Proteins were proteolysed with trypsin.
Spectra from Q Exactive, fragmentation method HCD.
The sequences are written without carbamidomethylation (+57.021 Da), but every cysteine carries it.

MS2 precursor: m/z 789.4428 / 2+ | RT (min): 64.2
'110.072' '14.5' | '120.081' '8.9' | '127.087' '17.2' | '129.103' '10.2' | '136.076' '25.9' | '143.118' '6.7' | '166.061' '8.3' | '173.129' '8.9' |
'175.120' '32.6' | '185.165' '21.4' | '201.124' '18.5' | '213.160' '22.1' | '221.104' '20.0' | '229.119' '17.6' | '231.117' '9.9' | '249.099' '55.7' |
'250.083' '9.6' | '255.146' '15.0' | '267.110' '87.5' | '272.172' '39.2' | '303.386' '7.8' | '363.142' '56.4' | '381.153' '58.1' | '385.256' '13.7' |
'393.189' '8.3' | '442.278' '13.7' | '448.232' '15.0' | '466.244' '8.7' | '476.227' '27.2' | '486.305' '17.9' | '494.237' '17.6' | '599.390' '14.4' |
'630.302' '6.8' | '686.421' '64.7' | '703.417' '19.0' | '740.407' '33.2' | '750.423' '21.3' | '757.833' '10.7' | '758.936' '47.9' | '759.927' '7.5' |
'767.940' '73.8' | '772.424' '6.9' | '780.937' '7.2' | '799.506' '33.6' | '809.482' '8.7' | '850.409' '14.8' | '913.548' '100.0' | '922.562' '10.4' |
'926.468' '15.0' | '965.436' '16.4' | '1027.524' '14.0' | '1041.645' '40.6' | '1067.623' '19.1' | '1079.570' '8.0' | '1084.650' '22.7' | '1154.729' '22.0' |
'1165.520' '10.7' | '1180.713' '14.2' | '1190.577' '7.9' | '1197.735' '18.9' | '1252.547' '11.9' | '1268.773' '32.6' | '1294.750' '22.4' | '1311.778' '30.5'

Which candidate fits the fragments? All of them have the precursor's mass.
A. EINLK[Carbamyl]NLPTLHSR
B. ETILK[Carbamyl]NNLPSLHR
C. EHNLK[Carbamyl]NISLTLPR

Final answer: C, EHNLK[Carbamyl]NISLTLPR.

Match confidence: 90%
What each peak is: 175.120 y1+ | 272.172 y2+ | 385.256 y3+ | 486.305 y4+ | 599.390 y5+ | 686.421 y6+ | 799.506 y7+ | 913.548 y8+ | 1084.650 y9+ | 1197.735 y10+ | 1311.778 y11+ | 267.110 b2+ | 381.153 b3+ | 494.237 b4+ | 255.146 y2-NH3+ | 1067.623 y9-NH3+ | 1180.713 y10-NH3+ | 1294.750 y11-NH3+ | 249.099 b2-H2O+ | 363.142 b3-H2O+ | 476.227 b4-H2O+ | 466.244 a4+ | 780.937 precursor-NH3++ | 173.129 int. IS-CO | 201.124 int. IS | 110.072 H immonium